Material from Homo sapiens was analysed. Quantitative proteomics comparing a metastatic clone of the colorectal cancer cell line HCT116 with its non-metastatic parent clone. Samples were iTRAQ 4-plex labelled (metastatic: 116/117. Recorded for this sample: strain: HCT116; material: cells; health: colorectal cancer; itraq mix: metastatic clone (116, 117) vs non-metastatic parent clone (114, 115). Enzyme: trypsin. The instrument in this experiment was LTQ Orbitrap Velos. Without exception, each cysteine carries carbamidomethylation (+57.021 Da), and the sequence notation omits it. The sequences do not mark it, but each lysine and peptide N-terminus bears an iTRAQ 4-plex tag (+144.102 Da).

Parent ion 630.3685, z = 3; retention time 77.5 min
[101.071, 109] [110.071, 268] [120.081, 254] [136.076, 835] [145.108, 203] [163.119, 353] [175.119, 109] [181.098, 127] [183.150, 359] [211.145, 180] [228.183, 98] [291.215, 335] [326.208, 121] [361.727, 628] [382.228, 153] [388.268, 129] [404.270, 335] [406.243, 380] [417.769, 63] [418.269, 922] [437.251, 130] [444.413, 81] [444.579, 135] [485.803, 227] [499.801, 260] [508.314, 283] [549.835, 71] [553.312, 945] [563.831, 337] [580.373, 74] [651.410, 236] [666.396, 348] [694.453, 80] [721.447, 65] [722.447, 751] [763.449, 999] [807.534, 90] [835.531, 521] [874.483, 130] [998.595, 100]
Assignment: KYAALYQPLFDK 99%
Modified residues: only the fixed ones
Formula: C83[13C]9H141N18[15N]3O21
Calculated mass: 1888.0824 Da
Share of listed intensity explained: 78%
Bond coverage: 10 of 11
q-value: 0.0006
Protein: Nucleosome assembly protein 1-like 4 (NAP1L4, Q99733)
Species: Homo sapiens
Marked peaks: Imm-Q at 101.071, Imm-F at 120.081, Imm-Y at 136.076, internal-PL-CO at 183.150, internal-PL at 211.145, y1 at 291.215, b3++ at 326.208, b4++ at 361.727, y5++ at 382.228, y2 at 406.243, b5++ at 418.269, y6-H2O++ at 437.251, b6++ at 499.801, y3 at 553.312, b7++ at 563.831, b2 at 580.373, b3 at 651.410, y4 at 666.396, a4 at 694.453, b4 at 722.447, y5 at 763.449, a5 at 807.534, b5 at 835.531, y6-NH3 at 874.483, b6 at 998.595